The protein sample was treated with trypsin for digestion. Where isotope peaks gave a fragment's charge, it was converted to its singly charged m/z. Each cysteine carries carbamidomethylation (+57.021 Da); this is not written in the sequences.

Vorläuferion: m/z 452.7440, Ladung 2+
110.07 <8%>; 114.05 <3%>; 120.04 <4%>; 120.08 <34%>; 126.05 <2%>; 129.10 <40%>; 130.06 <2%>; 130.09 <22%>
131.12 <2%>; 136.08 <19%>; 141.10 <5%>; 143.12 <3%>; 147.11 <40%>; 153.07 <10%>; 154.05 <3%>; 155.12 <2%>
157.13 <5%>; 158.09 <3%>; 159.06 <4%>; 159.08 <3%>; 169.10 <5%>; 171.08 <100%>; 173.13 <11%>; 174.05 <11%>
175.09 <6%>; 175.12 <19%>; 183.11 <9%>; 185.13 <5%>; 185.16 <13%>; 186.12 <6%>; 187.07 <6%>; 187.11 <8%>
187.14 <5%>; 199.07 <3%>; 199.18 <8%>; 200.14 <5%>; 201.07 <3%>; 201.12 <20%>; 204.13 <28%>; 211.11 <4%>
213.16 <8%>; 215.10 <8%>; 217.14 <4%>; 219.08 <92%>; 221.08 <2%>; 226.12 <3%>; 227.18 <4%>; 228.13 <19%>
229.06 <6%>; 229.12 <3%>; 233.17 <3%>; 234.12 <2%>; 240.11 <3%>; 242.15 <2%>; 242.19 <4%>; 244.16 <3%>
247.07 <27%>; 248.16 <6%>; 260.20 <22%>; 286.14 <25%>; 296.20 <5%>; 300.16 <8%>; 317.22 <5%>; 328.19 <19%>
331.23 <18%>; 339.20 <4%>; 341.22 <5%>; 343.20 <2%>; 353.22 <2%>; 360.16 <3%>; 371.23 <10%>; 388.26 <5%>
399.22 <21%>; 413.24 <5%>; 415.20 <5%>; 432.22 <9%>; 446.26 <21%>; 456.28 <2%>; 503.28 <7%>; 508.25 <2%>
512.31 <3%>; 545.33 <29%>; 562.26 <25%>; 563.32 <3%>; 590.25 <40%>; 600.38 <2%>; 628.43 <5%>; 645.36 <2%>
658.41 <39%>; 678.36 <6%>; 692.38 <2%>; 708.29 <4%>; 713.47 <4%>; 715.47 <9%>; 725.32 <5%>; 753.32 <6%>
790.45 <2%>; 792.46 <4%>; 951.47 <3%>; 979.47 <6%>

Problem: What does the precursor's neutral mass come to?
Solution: The value is 903.473 Da, the product of (m/z − 1.00728) and 2.

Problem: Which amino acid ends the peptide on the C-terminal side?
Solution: K, that is, lysine.

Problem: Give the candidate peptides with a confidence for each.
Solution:
- DMLVDALK | 0.99

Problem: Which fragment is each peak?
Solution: {"y1-H2O": 129.10, "y1-NH3": 130.09, "y1": 147.11, "a2": 219.08, "b2-H2O": 229.06, "y2-H2O": 242.19, "b2": 247.07, "y2": 260.20, "int(VDA)": 286.14, "int(DAL)": 300.16, "int(LVD)": 328.19, "y3": 331.23, "b3": 360.16, "int(LVDA)": 399.22, "y4": 446.26, "y5": 545.33, "y6": 658.41}

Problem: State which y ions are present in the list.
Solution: y1, y2, y3, y4, y5 and y6.